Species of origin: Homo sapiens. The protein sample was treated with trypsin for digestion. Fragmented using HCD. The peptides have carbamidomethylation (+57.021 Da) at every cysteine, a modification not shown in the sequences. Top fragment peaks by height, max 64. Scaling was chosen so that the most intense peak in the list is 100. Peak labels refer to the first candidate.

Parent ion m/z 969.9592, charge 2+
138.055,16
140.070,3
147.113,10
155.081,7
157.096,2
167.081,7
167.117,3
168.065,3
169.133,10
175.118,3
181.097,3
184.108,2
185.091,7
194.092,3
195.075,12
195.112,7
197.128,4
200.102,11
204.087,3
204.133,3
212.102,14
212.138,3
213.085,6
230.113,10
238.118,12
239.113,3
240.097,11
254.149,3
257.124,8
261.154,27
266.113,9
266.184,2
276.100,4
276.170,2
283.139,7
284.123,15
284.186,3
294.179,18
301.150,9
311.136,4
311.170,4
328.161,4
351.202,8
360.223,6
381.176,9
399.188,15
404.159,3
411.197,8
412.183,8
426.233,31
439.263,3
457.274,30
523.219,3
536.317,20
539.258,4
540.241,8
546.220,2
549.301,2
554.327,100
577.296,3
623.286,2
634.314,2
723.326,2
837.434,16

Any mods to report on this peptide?
Yes, oxidation on M6.

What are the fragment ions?
m/z 147.11: y1
m/z 204.13: y2
m/z 261.15: y3
m/z 360.22: y4
m/z 457.27: y5
m/z 554.33: y6
m/z 230.11: b2
m/z 301.15: b3
m/z 212.10: b2-H2O
m/z 213.09: b2-NH3
m/z 283.14: b3-H2O
m/z 284.12: b3-NH3
m/z 411.20: b4-H2O
m/z 412.18: b4-NH3
m/z 539.26: b5-H2O
m/z 540.24: b5-NH3
m/z 155.08: PG internal
m/z 157.10: VG internal
m/z 167.08: PS-H2O internal
m/z 167.12: PP-CO internal
m/z 169.13: PV-CO internal
m/z 185.09: PS internal
m/z 195.11: PP internal
m/z 197.13: PV internal
m/z 200.10: AQ internal
m/z 254.15: PVG internal
m/z 257.12: QQ internal
m/z 276.10: QM(+15.99) internal
m/z 294.18: PPV internal
m/z 311.17: PVGG internal
m/z 328.16: AQQ internal
m/z 351.20: PPVG internal
m/z 381.18: PGEP internal
m/z 399.19: PSVD internal
m/z 404.16: QQM(+15.99) internal
m/z 577.30: PGEPPV internal

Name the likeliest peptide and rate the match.
QTAQQM(+15.99)PSVDPGEPPVGGK
Confidence in the match: very high
Not ruled out: none in contention

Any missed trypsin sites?
No missed cleavages.

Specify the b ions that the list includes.
b2 and b3.

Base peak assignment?
The ion y6 gives the peak at m/z 554.327; it corresponds to the last 6 residues (PPVGGK), charge 1+.

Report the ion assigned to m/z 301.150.
The peak at m/z 301.150 is b3: the first 3 residues (QTA), charge 1+.